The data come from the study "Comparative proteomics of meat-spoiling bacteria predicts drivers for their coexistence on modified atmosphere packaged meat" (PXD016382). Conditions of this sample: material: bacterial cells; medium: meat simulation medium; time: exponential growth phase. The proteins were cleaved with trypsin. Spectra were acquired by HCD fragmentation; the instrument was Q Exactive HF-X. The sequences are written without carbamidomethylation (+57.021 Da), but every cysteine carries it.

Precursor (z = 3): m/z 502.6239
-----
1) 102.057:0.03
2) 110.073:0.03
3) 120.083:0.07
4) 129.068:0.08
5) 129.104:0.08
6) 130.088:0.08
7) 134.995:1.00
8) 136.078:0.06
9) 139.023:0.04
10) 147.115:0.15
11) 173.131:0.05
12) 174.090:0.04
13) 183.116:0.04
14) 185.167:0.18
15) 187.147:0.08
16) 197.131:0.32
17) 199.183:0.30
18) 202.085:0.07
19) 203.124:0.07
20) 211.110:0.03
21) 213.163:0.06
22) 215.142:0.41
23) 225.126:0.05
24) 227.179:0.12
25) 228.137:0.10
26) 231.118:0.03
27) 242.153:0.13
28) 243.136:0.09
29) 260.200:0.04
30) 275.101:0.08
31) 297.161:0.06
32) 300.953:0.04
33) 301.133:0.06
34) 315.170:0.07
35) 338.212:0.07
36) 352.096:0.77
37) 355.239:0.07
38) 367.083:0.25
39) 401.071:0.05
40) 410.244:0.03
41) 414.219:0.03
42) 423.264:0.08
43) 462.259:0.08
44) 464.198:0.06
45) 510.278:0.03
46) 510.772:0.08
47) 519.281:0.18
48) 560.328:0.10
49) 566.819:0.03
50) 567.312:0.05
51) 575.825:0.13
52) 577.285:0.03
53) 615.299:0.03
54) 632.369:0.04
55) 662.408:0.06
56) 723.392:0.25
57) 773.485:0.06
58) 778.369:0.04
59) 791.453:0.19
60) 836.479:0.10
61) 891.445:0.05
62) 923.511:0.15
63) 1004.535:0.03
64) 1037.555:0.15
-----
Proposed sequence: EILLNSIYHYIK, probability 0.99
PTMs: none
Chemical formula: C72H112N16O19
Theoretical neutral mass: 1504.8290 Da
Intensity explained: 38%
Bonds covered: 10 of 11
Stretches of unproven order: E1-I2
Peak assignments: 147.115 [y1]; 260.200 [y2]; 423.264 [y3]; 560.328 [y4]; 723.392 [y5]; 836.479 [y6]; 923.511 [y7]; 462.259 [y7²⁺]; 1037.555 [y8]; 519.281 [y8²⁺]; 575.825 [y9²⁺]; 632.369 [y10²⁺]; 243.136 [b2]; 129.104 [y1-H2O]; 130.088 [y1-NH3]; 510.278 [y8-H2O²⁺]; 510.772 [y8-NH3²⁺]; 566.819 [y9-H2O²⁺]; 567.312 [y9-NH3²⁺]; 225.126 [b2-H2O]; 338.212 [b3-H2O]; 102.057 [a1]; 215.142 [a2]; 297.161 [LNS-H2O internal]; 315.170 [LNS internal]; 414.219 [IYH internal]; 464.198 [YHY internal]; 577.285 [IYHY internal]; 110.073 [immonium H]; 136.078 [immonium Y]